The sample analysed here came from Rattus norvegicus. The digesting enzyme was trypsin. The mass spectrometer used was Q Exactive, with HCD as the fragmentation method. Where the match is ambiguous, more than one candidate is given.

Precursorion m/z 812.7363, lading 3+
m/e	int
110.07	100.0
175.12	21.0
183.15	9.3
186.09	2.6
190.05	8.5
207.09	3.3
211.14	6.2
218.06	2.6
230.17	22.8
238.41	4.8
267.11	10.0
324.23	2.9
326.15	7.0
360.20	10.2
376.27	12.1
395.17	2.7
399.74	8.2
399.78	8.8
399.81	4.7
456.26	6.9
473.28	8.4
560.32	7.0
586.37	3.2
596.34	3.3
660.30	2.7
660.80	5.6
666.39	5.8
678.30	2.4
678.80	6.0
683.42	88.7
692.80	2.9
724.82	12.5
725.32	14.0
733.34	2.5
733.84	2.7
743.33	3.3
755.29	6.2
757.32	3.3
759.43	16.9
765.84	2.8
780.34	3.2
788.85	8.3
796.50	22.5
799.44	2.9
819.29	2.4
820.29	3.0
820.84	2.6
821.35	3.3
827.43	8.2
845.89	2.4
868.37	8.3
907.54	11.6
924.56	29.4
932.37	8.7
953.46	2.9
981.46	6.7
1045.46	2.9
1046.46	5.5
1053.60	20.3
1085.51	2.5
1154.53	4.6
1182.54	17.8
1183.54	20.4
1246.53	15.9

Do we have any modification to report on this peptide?
Yes - acetylation on the N-terminus and oxidation on M1.

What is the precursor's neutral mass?
Mass (neutral) 2435.187 Da, computed as (m/z − 1.00728) × 3.

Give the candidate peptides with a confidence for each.
(ac)-M(ox)DDQRDLISNHEQLPILGQR
Confidence: 99%
Also possible: none

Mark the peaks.
y1 = 175.12, y3 = 360.20, y4 = 473.28, y5 = 586.37, y6 = 683.42, y7 = 796.50, y8 = 924.56, y9 = 1053.60, b1 = 190.05, b6 = 819.29, b7 = 932.37, b8 = 1045.46, b10 = 1246.53, b13++ = 820.84, y4-NH3 = 456.26, y6-NH3 = 666.39, y8-NH3 = 907.54, b6-CH4SO = 755.29, b7-CH4SO = 868.37, b8-CH4SO = 981.46, b10-CH4SO = 1182.54, int(LP-CO) = 183.15, int(GQ) = 186.09, int(LP) = 211.14, int(HE) = 267.11, int(LPI) = 324.23, int(HEQ) = 395.17, imm H = 110.07, b13++ isotope = 821.35, b10-CH4SO isotope = 1183.54

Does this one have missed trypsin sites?
Missed after R5; count 1.

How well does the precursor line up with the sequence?
The calculated m/z equals 812.7361; accordingly, the error equals +0.3 ppm.

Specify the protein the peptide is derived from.
H-2 class II histocompatibility antigen gamma chain (Cd74, P10247), residues 1 to 20.

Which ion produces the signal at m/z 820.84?
m/z 820.84 represents b13++, namely the first 13 residues (MDDQRDLISNHEQ), charge 2+.